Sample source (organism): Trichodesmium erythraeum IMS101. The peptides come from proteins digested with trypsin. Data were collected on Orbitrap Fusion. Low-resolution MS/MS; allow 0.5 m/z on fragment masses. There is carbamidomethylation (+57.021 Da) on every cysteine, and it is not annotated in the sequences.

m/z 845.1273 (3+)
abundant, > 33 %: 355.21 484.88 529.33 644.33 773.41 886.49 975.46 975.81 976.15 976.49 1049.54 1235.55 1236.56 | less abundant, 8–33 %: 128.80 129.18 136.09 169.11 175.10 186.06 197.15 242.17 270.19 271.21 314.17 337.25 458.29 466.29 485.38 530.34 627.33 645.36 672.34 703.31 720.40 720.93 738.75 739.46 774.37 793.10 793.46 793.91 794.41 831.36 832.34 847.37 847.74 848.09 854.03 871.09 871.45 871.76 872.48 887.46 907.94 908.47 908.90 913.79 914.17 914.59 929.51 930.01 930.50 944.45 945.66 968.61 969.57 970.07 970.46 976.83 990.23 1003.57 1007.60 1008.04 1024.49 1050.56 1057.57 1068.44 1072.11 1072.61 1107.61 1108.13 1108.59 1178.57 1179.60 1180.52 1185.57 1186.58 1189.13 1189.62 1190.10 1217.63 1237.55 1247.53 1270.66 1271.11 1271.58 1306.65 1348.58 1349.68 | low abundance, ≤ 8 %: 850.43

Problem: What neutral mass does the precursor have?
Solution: With 1.00728 as the proton mass, (m/z − 1.00728) × 3 = 2532.360 Da.

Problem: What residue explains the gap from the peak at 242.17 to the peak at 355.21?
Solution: That is a gap of 113.04, so it matches leucine or isoleucine (L/I) (residue mass 113.08).

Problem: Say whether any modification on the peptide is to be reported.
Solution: The answer is no.

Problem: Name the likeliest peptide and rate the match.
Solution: IKIPVGTYGQQIGEYLEDAGIIR (confidence 0.99)

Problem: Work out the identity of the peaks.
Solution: 1235.55: y11 | 1236.56: y11+i | 529.33: y5 | 773.41: y7 | 1049.54: y9 | 886.49: y8 | 644.33: y6 | 355.21: b3 | 929.51: b9 | 887.46: y8+i | 242.17: b2 | 831.36: y15^2 | 1050.56: y9+i | 774.37: y7+i | 136.09: imm Y | 458.29: y4 | 175.10: y1 | 270.19: y2-H2O | 1185.57: b11 | 530.34: y5+i | 1178.57: y10 | 337.25: b3-H2O | 1057.57: b10 | 645.36: y6+i | 1186.58: b11+i | 1179.60: y10+i | 627.33: y6-NH3

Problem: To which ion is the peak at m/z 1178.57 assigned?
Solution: The ion observed at m/z 1178.57 is y10. It represents the last 10 residues (EYLEDAGIIR), charge 1+.

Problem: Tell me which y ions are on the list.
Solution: y1, y4, y5, y6, y7, y8, y9, y10, y11 and y15.